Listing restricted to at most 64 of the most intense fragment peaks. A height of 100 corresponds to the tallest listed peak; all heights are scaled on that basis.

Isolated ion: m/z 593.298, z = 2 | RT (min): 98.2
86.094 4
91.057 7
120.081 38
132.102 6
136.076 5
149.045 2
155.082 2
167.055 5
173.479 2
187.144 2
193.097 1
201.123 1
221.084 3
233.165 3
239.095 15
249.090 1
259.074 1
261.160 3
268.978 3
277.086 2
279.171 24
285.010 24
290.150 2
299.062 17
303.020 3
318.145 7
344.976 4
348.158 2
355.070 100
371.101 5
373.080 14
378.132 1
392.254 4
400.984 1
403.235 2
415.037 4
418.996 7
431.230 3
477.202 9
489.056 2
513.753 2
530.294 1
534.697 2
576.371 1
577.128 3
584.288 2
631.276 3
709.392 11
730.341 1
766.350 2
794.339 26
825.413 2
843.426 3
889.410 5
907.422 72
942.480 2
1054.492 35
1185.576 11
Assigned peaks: y1 132.102, y2 279.171, y3 392.254, y6 709.392, b2 201.123, b3 348.158, b4 477.202, b6 631.276, b7 794.339, b8 907.422, b9 1054.492, y2-H2O 261.160, b7-CH4SO 730.341, b8-CH4SO 843.426, b8-H2O 889.410, precursor-H2O 2+ 584.288, internal PG 155.082, internal TM[Oxidation] 249.090, internal M[Oxidation]E-H2O 259.074, internal M[Oxidation]E 277.086, internal PGY 318.145, internal TM[Oxidation]E 378.132, internal PGYL 431.230, immonium F 120.081, immonium Y 136.076
Candidate sequences:
1. VTM[Oxidation]EPGYLFL, probability 99%
Chemical formula: C56H84N10O16S
Intensity explained: 51%
Cleavages seen: 7 of 9
Protein match: Cleavage and polyadenylation specificity factor subunit 1 (CPSF1, Q10570)
Protein positions: 375-384

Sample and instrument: The specimen is from Homo sapiens. Digestion protocol: none (no protease). The instrument used was Orbitrap Fusion.